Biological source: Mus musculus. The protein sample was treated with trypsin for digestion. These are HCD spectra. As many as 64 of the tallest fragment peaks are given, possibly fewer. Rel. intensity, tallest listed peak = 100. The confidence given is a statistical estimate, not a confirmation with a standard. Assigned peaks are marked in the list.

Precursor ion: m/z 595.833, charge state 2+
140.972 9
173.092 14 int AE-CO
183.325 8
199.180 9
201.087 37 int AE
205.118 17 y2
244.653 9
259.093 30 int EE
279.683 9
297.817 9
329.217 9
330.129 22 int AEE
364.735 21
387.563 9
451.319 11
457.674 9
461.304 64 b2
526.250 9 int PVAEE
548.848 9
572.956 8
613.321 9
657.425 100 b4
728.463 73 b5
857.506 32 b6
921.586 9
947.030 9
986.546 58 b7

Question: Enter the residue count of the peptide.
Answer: Length: 9 residues.

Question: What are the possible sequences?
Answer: (+304.21)-GVPVAEEVS
Confidence: 99%

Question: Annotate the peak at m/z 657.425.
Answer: The signal at m/z 657.425 corresponds to b4, namely the first 4 residues (GVPV), charge 1+.

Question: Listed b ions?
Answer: b2, b4, b5, b6 and b7.